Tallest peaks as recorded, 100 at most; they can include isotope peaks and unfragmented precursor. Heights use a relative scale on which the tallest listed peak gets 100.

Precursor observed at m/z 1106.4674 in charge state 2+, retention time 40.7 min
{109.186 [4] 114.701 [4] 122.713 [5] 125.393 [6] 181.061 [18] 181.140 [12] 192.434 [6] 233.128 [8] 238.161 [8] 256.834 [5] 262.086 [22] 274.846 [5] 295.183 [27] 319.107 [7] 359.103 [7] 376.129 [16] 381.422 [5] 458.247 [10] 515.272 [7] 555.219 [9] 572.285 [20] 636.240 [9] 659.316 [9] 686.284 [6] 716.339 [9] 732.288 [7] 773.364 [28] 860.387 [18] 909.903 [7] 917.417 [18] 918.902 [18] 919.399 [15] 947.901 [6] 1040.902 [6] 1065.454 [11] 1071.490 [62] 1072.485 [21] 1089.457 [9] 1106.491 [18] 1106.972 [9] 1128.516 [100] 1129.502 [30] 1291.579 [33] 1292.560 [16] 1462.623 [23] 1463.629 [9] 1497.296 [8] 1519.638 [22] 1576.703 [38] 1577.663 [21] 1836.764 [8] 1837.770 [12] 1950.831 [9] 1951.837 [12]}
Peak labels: 181.140 y1, 238.161 y2, 295.183 y3, 458.247 y4, 515.272 y5, 572.285 y6, 659.316 y7, 716.339 y8, 773.364 y9, 860.387 y10, 917.417 y11, 1071.490 y13, 1128.516 y14, 1291.579 y15, 1462.623 y17, 1519.638 y18, 1576.703 y19, 1836.764 y21, 918.902 y21^2+, 1950.831 y23, 262.086 b2, 319.107 b3, 376.129 b4, 636.240 b6, 909.903 y21-18^2+, 359.103 b4-17, 732.288 b8-18, 919.399 y21^2+ 13C, 1072.485 y13 13C, 1463.629 y17 13C, 1837.770 y21 13C, 1951.837 y23 13C
Ranking: {"NM[+15.9949]GGPYGGGNYGPGGSGGSGGYGGR[+6.0201]": "99%"}
Modified residues: oxidation on M2 and a heavy SILAC label on R25
Chemical formula: C84[13C]6H128N30O34S
Theoretical neutral mass: 2210.9131 Da
Mass error: +3.2 ppm
Share of listed intensity explained: 74%
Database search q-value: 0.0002
Observed mass: 2210.920 Da
Order not shown by the fragments: N1-M2, P5-Y6, G9-N10, P13-G14

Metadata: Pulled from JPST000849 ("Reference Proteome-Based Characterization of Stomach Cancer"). Taxon: Homo sapiens. Sample conditions: strain: SNU-16; material: cells; health: stomach cancer; fraction: fraction 6. The proteins underwent trypsin digestion. Setup: Q Exactive, HCD.